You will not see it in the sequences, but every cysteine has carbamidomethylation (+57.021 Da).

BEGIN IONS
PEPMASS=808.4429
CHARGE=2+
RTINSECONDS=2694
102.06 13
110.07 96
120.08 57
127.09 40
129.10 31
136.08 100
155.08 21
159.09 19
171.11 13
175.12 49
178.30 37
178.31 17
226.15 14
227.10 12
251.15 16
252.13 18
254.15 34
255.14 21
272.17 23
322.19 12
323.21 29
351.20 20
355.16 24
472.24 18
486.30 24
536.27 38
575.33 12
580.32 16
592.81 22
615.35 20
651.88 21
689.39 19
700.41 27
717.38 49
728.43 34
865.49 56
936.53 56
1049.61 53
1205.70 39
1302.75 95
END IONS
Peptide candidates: {"DTPPGVLAHLETLPR": "99%"}
Modified residues: none; Theoretical neutral mass: 1614.8730 Da; Mass error: -1.1 ppm; Explained intensity: 61%; Cleavages seen: 11 of 14; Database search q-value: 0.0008; Termini: one end was not made by the enzyme
Fragment matches: E immonium 102.06; H immonium 110.07; internal PG-CO 127.09; internal PG 155.08; y_1 175.12; internal HL 251.15; internal PPG 252.13; internal PGV 254.15; y_2-NH3 255.14; y_2 272.17; internal LAH 322.19; internal PPGV 351.20; y_4 486.30; internal PGVLAH 575.33; y_5 615.35; y_12 2+ 651.88; y_13 2+ 700.41; y_6 728.43; y_7 865.49; y_8 936.53; y_9 1049.61; y_11 1205.70; y_12 1302.75

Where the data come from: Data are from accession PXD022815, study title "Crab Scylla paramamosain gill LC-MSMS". The sample is from Scylla paramamosain. Digest: trypsin. Fragmentation: HCD; instrument: Orbitrap Fusion Lumos.